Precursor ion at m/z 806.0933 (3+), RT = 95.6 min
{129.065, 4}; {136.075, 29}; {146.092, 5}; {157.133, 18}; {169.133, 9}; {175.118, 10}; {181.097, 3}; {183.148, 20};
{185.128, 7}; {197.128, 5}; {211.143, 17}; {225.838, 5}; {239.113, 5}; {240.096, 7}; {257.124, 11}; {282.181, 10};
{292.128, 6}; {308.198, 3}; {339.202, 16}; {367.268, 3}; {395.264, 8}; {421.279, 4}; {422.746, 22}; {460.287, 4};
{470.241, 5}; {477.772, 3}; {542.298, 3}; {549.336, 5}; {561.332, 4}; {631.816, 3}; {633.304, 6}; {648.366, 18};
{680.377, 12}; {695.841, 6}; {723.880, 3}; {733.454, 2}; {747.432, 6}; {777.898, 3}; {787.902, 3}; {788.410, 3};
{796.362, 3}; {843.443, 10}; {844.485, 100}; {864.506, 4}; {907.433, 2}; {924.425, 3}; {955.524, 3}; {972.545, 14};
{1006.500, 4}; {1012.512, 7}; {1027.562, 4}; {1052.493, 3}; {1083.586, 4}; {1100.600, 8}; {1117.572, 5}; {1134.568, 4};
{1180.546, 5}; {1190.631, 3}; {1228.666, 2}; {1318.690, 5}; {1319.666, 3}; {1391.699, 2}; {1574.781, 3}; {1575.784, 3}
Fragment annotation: no assignments
Ranked matches: unknown

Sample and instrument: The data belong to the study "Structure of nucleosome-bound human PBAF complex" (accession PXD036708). organism=Homo sapiens. The sample: strain: Expi293F; material: purified recombinant PBAF complex bound to acetylated nucleosome; treatment: DSS cross-linking with ADP-BeF3. Proteins were digested with trypsin. MS2 spectra: HCD, acquired on Q Exactive.